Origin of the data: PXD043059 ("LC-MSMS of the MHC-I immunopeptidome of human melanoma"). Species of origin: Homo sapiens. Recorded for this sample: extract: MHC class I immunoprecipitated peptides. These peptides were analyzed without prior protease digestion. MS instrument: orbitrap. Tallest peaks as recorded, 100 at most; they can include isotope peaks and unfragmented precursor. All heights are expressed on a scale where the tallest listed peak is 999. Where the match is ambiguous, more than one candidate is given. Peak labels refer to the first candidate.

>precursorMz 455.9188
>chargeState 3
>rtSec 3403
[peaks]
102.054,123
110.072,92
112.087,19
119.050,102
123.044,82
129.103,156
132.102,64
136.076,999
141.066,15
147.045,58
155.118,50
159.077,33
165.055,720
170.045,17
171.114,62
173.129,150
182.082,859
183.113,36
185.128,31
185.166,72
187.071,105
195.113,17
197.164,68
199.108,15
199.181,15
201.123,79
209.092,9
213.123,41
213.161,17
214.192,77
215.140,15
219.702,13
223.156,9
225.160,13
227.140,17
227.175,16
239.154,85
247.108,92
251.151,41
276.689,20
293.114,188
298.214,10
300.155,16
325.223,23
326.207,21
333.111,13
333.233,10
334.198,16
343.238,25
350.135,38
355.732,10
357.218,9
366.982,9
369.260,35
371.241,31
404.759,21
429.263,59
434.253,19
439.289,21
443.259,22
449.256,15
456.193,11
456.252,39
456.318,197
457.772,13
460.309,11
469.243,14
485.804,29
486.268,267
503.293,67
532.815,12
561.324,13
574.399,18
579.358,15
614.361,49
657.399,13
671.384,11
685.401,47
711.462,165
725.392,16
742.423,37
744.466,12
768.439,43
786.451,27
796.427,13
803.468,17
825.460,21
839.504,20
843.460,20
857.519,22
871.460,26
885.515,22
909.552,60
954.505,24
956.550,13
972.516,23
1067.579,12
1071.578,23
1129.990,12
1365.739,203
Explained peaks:
102.054,imm E
112.087,imm R-NH3
136.076,imm Y
159.077,int. GE-CO
171.114,int. LG
173.129,int. TV-CO
182.082,y1
183.113,int. TV-H2O
185.166,int. VL-CO
187.071,int. GE
201.123,int. TV
213.161,int. VL
215.140,int. TL
293.114,y2-H2O
300.155,int. LGE
334.198,b6-H2O^2
350.135,y3-H2O
371.241,b3
434.253,b8-H2O^2
443.259,b8^2
469.243,b4-NH3
486.268,b4
614.361,b5
685.401,b6
768.439,b7-H2O
786.451,b7
857.519,a8
885.515,b8
1365.739,prec
Matches:
* RTLDKATVLGEY (confidence 99%)
PTMs: none; Molecular formula: C60H100N16O20; Mass error: +3.4 ppm; Bond coverage: 7 of 11; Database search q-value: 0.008; From protein: 1,25-dihydroxyvitamin D(3) 24-hydroxylase, mitochondrial (CYP24A1, Q07973); Organism: Homo sapiens; Observed mass: 1364.735 Da; Order taken from the database: R1-L3, L9-E11